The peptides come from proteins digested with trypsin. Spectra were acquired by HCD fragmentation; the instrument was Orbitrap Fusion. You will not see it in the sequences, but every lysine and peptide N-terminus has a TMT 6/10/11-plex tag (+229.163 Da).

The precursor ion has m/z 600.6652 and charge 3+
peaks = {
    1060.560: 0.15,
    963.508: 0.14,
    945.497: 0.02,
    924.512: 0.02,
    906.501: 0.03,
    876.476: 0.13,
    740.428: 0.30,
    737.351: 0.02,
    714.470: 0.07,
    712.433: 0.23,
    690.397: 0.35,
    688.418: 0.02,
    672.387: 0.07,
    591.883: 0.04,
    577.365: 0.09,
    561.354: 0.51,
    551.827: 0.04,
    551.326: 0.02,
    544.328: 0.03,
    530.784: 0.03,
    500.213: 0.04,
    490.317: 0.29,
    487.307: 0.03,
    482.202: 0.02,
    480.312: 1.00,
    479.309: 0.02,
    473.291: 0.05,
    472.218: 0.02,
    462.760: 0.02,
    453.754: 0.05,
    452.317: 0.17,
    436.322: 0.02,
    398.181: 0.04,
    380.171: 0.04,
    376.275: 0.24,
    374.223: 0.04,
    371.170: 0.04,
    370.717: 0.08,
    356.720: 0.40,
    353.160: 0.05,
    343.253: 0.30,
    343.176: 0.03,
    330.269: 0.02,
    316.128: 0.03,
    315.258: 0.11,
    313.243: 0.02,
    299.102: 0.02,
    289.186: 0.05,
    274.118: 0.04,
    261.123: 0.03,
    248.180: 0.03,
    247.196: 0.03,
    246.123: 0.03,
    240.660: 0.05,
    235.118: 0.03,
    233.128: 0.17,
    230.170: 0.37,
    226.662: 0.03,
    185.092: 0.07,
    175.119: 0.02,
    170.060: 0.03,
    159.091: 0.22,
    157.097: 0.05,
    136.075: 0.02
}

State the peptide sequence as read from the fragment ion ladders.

The precursor is at m/z 600.6652, its charge is 3+, and its neutral mass is 1798.974 Da.

y series from the C-terminal end, starting value H2O + H+ (19.018):
y1 376.275: +357.257 = K(+229.16)
y2 490.317: +114.042 = N
y3 561.354: +71.037 = A
y4 690.397: +129.043 = E
y5 876.476: +186.079 = W
y6 963.508: +87.032 = S
y7 1060.560: +97.052 = P
Step from the last y ion to MH+: 739.42 = a gap of unknown composition

b ions in order from the N-terminus, measured from a proton (1.007):
b1 343.253: +342.246 = L/I with the terminal +229.16
b2 480.312: +137.059 = H
b3 577.365: +97.053 = P
b4 740.428: +163.063 = Y
b6 924.512: +184.084 = a mass that would fit P + S

We match the spectrum to LHPYPSWEANK, calculated mass 1798.977 Da. Caveat: nothing in these steps tells L from I.

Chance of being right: 99%
Peak identities: 136.08 = immonium Y; 157.10 = int(PS-CO); 159.09 = immonium W; 185.09 = int(PS); 230.17 = cleaved tag; 233.13 = int(PY-CO); 235.12 = int(HP); 240.66 = b2 2+; 246.12 = int(SW-CO); 261.12 = int(PY); 274.12 = int(SW); 289.19 = b3 2+; 315.26 = a1; 316.13 = int(WE); 343.25 = b1; 353.16 = int(PSW-H2O); 370.72 = b4 2+; 371.17 = int(PSW); 376.28 = y1; 398.18 = int(HPY); 452.32 = a2; 453.75 = b6-H2O 2+; 462.76 = b6 2+; 473.29 = y2-NH3; 480.31 = b2; 490.32 = y2; 500.21 = int(PSWE); 530.78 = y7 2+; 544.33 = y3-NH3; 561.35 = y3; 577.37 = b3; 672.39 = y4-H2O; 690.40 = y4; 712.43 = a4; 740.43 = b4; 876.48 = y5; 906.50 = b6-H2O; 924.51 = b6; 945.50 = y6-H2O; 963.51 = y6; 1060.56 = y7